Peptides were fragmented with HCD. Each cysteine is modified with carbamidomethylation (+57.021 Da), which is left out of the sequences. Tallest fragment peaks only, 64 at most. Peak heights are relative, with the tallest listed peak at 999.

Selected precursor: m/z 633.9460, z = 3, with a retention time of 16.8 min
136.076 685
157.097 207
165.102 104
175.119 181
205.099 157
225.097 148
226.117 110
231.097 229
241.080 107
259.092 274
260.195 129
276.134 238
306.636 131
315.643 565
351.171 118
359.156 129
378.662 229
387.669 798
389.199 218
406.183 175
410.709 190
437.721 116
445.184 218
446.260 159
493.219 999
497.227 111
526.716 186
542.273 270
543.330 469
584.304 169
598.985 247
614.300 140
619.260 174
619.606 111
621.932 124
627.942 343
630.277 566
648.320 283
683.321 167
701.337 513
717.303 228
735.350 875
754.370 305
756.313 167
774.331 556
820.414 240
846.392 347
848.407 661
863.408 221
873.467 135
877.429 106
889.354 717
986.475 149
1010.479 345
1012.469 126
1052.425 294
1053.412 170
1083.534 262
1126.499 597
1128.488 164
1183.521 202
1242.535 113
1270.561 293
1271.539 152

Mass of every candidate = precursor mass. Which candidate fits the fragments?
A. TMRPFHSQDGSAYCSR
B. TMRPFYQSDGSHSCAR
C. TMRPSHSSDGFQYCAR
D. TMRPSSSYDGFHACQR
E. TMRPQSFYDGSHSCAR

Answer: E

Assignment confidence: 99%
Fragment ions:
| m/z | ion |
|---|---|
| 175.119 | y1 +R |
| 406.183 | y3 +CA |
| 493.219 | y4 +S |
| 630.277 | y5 +H |
| 315.643 | y5^2+ |
| 717.303 | y6 +S |
| 359.156 | y6^2+ |
| 774.331 | y7 +G |
| 387.669 | y7^2+ |
| 889.354 | y8 +D |
| 445.184 | y8^2+ |
| 1052.425 | y9 +Y |
| 526.716 | y9^2+ |
| 756.313 | y13^2+ |
| 389.199 | b3 +TMR |
| 614.300 | b5 +PQ |
| 701.337 | b6 +S |
| 351.171 | b6^2+ |
| 848.407 | b7 +F |
| 1126.499 | b9 +YD |
| 1183.521 | b10 +G |
| 1270.561 | b11 +S |
| 306.636 | y5-H2O^2+ |
| 378.662 | y7-H2O^2+ |
| 683.321 | b6-H2O |
| 497.227 | b8-H2O^2+ |
| 205.099 | a2 |
| 820.414 | a7 |
| 627.942 | prec-H2O^3+ |
| 225.097 | int. SH |
| 226.117 | int. PQ |
| 136.076 | immonium Y |